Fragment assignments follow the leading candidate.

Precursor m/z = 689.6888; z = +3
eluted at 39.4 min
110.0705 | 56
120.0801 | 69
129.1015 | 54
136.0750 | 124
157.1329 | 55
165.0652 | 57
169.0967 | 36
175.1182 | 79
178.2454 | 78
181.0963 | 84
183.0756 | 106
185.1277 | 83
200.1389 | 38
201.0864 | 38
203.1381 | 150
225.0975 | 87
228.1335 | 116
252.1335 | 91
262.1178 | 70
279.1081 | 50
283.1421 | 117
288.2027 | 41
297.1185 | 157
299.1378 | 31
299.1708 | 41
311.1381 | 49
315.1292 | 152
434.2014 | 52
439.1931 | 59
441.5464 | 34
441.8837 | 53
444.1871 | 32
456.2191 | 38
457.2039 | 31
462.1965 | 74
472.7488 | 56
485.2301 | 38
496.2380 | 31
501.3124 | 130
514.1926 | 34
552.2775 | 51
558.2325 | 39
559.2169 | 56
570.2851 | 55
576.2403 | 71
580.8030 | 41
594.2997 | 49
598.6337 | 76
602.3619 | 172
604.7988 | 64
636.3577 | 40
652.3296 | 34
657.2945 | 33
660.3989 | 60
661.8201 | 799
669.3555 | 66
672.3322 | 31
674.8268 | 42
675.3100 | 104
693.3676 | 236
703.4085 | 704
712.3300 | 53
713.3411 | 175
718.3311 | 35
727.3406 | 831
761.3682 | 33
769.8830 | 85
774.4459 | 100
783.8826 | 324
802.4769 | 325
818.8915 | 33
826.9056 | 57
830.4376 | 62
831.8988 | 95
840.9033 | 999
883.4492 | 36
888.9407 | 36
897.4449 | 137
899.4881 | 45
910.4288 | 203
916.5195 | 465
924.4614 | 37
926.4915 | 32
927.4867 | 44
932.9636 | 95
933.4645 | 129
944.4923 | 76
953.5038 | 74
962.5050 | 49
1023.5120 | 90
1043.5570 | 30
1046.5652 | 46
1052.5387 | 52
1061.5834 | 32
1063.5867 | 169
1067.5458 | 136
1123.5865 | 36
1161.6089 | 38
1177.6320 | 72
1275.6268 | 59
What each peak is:
y2 +LA 203.1381
b5 636.3577
b7 +GH 830.4376
b11²⁺ 604.7988
b12²⁺ +N 661.8201
b13²⁺ +M 727.3406
b14²⁺ +I 783.8826
b15²⁺ +N 840.9033
b16²⁺ +I 897.4449
b17²⁺ +A 932.9636
y2-H2O 185.1277
b13-H2O²⁺ 718.3311
b15-H2O²⁺ 831.8988
b16-NH3²⁺ 888.9407
internal LQG 299.1708
H immonium 110.0705
F immonium 120.0801
b17²⁺ isotope 933.4645
Peptide call: RHTLQGHGSSFNMINIALA (confidence 0.99)
Modifications: none
Chemical formula: C89H143N29O26S
Precursor mass error: -1.6 ppm
Intensity explained: 37%
Backbone bonds with an ion: 9 of 18
Measured neutral mass: 2066.045 Da
Peptide ends: one end was not made by the enzyme
Residues the ladder does not order: R1-Q5, G6-H7, G8-F11, L18-A19

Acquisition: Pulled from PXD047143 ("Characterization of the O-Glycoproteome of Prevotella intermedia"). Taxonomy: Prevotella intermedia ATCC 25611 = DSM 20706. Experimental condition: strain: ATCC 25611. Digestion of the proteins employed trypsin. Note that the instrument was Orbitrap Fusion Lumos.